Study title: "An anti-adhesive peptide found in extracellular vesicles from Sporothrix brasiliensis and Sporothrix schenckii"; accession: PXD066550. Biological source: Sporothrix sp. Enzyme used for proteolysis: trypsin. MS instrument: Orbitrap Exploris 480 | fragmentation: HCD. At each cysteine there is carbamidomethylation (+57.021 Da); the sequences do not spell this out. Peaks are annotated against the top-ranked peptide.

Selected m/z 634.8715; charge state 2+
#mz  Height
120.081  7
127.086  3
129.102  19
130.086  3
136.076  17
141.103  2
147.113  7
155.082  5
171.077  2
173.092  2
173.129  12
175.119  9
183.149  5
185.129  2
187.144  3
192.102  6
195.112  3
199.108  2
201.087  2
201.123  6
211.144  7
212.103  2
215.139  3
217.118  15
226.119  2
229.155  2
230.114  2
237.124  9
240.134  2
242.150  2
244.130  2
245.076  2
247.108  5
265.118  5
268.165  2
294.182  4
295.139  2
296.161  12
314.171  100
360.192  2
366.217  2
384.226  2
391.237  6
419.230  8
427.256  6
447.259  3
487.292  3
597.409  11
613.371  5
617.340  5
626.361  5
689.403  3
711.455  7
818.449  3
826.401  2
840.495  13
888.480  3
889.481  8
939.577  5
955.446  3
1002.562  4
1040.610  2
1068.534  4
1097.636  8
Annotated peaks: 175.119 = y1; 597.409 = y5; 711.455 = y6; 840.495 = y7; 1040.610 = y9; 1097.636 = y10; 212.103 = b2-NH3; 626.361 = precursor-NH3^2
Best match: [Carbamyl]-KGTVENPILVR (very low); alternatively K[Carbamyl]GTVENPILVR (very low)
Too few site-determining ions to place the modification firmly.
Observed mass: 1267.728 Da